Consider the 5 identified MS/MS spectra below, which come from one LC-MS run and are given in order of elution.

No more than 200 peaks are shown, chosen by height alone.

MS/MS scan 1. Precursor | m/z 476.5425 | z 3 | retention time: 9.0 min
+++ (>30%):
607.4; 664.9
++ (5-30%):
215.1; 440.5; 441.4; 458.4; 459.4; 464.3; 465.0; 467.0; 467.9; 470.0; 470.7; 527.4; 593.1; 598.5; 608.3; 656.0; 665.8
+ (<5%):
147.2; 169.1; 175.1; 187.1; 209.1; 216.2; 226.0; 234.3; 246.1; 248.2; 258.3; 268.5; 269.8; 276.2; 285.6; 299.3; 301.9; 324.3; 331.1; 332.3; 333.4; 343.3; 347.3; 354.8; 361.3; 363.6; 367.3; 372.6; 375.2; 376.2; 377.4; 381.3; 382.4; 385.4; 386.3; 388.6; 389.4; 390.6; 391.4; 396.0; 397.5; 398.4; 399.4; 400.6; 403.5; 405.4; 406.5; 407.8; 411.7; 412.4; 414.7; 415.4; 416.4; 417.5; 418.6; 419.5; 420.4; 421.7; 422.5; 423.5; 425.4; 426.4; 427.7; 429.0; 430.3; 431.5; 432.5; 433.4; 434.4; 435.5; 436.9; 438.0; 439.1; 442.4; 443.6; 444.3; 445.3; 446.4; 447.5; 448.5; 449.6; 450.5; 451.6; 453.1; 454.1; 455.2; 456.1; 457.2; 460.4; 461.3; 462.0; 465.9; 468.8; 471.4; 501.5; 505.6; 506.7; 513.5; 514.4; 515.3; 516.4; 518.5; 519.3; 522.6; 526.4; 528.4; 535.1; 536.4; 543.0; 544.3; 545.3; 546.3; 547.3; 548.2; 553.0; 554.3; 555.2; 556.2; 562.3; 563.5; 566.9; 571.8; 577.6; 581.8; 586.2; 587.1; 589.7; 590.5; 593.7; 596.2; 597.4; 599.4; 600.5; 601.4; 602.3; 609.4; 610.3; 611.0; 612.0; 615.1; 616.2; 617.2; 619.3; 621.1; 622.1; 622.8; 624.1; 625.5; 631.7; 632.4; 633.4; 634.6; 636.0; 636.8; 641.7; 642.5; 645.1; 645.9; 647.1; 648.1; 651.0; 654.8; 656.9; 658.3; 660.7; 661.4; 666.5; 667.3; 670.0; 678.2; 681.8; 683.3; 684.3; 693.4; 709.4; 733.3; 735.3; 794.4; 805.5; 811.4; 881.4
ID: VDC[+57.0215]TASEETC[+57.0215]KK - fairly confident
Assigned peaks: 607.4 y10^2, 664.9 y11^2, 527.4 y9^2, 656.0 y11-18^2, 215.1 b2, 187.1 a2, 375.2 b3, 376.2 b3 isotope

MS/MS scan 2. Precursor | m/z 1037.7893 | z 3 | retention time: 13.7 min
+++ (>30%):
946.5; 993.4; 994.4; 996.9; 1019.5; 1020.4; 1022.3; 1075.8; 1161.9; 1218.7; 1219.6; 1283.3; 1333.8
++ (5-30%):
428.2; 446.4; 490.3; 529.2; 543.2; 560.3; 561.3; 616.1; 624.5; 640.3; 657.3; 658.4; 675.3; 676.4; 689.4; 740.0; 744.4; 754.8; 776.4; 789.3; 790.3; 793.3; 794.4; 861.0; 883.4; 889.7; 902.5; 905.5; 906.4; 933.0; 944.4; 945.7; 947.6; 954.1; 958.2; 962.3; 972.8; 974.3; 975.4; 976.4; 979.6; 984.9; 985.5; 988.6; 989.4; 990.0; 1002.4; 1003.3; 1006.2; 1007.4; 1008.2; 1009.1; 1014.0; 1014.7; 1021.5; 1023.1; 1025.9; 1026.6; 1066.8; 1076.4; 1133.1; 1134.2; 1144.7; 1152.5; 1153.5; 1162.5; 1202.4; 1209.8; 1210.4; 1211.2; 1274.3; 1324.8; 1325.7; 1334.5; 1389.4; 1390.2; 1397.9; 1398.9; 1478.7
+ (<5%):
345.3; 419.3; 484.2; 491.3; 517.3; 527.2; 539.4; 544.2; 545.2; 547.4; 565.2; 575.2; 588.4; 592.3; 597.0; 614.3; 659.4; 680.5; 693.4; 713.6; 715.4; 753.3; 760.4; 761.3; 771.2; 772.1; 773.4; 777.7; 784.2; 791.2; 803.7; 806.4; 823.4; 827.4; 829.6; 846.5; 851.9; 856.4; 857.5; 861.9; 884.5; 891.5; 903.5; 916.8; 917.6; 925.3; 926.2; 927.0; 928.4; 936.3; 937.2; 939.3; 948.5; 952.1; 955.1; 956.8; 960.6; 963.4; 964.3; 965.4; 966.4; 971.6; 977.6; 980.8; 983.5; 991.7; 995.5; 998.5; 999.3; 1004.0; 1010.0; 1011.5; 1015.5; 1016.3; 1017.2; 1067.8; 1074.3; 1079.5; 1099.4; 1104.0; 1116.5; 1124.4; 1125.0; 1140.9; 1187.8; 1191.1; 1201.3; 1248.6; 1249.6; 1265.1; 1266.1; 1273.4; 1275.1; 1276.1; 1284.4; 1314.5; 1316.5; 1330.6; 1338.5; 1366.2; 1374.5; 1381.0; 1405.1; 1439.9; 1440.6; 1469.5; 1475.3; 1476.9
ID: ASGTETENGDATAGENKTENKTDDQQGQSK - confident
Assigned peaks: 1218.7 y23^2, 1075.8 y20^2, 1333.8 y25^2, 1161.9 y22^2 or b23^2, 1283.3 y24^2 or b25^2, 790.3 y7 or b8, 954.1 y17^2, 861.0 y15^2, 675.3 y6, 962.3 b10, 658.4 y6-17 or b7-18, 1006.2 y9, 1133.1 y21^2, 1324.8 y25-18^2, 657.3 y6-18, 689.4 y12^2, 905.5 y8, 1478.7 y13, 1248.6 y11, 963.4 b10 isotope, 1249.6 y11 isotope

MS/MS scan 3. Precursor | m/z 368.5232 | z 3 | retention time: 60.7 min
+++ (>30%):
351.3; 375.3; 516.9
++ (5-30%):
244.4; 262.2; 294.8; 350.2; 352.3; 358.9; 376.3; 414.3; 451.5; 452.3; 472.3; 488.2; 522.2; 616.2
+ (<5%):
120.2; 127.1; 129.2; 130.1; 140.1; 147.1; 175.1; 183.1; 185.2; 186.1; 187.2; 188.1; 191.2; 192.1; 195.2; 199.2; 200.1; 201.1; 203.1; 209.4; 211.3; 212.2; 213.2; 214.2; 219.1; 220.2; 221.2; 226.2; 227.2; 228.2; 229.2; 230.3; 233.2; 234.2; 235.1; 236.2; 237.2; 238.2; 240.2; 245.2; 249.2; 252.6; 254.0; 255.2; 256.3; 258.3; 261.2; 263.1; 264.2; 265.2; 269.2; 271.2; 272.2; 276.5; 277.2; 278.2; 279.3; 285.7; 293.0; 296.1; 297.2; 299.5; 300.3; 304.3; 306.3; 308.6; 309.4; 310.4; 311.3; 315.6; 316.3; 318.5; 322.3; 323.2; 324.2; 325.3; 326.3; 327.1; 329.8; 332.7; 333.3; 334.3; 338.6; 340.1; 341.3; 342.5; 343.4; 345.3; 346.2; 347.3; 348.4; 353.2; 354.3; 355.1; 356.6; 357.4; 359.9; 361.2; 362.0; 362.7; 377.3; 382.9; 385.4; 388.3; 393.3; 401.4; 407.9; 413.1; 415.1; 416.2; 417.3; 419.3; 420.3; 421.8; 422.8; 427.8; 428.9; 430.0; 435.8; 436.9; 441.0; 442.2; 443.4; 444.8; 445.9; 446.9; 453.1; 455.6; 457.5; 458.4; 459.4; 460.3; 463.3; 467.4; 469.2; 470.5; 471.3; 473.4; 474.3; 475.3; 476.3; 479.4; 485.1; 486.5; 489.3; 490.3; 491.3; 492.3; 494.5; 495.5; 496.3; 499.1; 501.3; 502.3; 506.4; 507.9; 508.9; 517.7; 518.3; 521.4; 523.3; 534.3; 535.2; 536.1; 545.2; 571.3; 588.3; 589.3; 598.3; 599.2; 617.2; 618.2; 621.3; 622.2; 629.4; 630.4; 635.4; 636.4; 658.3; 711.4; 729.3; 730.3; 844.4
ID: AMHEFILDK - confident
Assigned peaks: 375.3 y3, 516.9 y8^2, 451.5 y7^2, 616.2 b5, 244.4 y4^2, 262.2 y2, 488.2 y4, 376.3 y3 isotope, 147.1 y1, 188.1 y3^2, 729.3 b6, 617.2 b5 isotope, 308.6 b5^2, 340.1 b3, 479.4 b8^2, 235.1 b4^2, 421.8 b7^2, 489.3 y4 isotope, 175.1 a2, 730.3 b6 isotope

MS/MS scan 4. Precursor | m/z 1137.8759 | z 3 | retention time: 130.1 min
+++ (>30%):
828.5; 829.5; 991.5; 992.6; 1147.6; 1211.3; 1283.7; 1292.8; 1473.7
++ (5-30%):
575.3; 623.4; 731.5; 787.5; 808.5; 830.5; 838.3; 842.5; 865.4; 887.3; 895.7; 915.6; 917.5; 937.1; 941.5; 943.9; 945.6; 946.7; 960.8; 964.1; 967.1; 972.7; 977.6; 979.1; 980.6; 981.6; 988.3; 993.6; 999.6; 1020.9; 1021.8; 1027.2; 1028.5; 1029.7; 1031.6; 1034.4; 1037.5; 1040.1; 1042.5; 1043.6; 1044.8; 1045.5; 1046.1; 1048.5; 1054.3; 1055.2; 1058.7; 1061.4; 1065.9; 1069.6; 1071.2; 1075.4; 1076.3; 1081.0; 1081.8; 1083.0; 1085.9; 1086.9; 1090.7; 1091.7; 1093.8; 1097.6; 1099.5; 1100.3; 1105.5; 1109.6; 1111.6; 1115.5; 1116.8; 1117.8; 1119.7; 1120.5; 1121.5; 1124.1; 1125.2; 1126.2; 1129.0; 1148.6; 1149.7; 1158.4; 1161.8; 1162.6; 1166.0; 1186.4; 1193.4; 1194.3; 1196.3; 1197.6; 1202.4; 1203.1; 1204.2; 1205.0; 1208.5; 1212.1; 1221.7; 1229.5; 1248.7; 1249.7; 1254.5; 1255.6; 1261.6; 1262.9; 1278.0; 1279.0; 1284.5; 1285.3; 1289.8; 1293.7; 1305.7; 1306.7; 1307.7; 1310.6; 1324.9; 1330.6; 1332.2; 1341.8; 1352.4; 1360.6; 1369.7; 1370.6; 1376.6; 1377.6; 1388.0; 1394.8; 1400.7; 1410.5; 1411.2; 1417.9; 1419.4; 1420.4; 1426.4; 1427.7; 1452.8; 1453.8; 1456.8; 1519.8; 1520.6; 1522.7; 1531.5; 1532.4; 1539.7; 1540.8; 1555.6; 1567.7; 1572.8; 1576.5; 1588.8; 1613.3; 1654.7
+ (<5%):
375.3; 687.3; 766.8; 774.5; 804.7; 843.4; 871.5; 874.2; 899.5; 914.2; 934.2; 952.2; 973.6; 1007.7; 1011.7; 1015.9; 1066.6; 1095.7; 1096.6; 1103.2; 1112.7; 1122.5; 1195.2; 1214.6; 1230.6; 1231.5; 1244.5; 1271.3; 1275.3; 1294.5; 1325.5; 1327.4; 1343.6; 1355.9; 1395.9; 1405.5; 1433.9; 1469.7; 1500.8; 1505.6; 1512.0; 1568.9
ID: VAYPENAFLHSDNEQEDFGTGVYPGVSIISR - fairly confident
Assigned peaks: 828.5 y8, 991.5 y9, 1292.8 b23^2, 829.5 y8 isotope, 1211.3 b22^2, 992.6 y9 isotope, 1283.7 b23-18^2, 1147.6 y11, 1229.5 b11, 1360.6 b25-18^2 or y25-18^2, 1054.3 b18^2, 980.6 b17^2, 1090.7 y10, 1148.6 y11 isotope, 1124.1 b20-18^2, 1305.7 y13, 1248.7 y12, 1419.4 b26^2, 1452.8 y14, 1369.7 b25^2 or y25^2, 575.3 y5, 1539.7 y28^2, 1091.7 y10 isotope, 1249.7 y12 isotope, 731.5 y7, 1567.7 y15, 1453.8 y14 isotope, 1568.9 y15 isotope, 375.3 y3

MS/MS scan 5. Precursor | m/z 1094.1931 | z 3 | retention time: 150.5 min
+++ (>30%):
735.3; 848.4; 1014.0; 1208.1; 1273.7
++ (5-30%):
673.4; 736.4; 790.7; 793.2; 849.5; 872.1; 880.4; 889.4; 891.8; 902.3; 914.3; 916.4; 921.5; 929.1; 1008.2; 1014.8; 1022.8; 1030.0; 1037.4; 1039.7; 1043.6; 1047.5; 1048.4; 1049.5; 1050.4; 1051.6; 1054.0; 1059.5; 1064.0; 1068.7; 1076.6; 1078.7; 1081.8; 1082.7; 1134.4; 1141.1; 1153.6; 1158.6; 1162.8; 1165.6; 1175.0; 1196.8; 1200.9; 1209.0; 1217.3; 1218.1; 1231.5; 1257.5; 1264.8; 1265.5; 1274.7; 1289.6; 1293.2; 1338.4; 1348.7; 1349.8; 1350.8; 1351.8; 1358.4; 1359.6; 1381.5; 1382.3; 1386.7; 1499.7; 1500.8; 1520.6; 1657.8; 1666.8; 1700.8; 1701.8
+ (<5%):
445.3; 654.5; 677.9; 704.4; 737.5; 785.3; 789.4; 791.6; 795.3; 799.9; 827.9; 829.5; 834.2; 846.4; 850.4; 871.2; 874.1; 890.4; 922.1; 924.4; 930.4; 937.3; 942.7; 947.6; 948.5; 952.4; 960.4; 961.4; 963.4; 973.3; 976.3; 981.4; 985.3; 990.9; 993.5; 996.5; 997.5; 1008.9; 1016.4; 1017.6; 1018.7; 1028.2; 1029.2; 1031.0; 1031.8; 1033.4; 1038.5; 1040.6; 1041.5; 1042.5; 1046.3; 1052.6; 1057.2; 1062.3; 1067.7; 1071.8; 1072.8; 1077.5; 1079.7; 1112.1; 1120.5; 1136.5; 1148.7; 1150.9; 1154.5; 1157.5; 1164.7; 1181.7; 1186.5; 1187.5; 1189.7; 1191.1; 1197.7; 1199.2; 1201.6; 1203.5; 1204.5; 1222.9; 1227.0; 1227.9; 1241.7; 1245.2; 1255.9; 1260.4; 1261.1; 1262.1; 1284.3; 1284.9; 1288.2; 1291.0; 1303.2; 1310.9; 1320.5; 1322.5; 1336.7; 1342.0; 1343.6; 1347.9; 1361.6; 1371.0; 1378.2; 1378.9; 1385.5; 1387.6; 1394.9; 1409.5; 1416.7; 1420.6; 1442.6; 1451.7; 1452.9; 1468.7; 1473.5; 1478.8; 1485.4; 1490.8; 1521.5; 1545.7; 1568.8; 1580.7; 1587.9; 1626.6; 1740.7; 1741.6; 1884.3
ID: VPTFDISEPDDGIISNPNFSSTVIPNFDSR - fairly confident
Assigned peaks: 735.3 y6, 1208.1 b23-18^2, 848.4 y7, 1273.7 b24^2 or b12, 1217.3 b23^2, 889.4 b8, 736.4 y6 isotope, 1264.8 b24-18^2, 1196.8 y22^2, 1030.0 b19^2, 1048.4 y9, 1386.7 b13, 1700.8 b16, 849.5 y7 isotope, 673.4 b6, 1049.5 y9 isotope, 1499.7 b14, 1387.6 b13 isotope, 890.4 b8 isotope, 1580.7 y14

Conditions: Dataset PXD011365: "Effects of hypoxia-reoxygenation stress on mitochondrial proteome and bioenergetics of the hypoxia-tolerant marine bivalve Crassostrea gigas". The material is from Magallana gigas. Conditions of this sample: material: gill mitochondria; extract: phosphoprotein-enriched mitochondrial proteins. Proteolysis was carried out with trypsin. The peptide ions were fragmented by CID. MS2 resolution: low (0.5 m/z tolerance).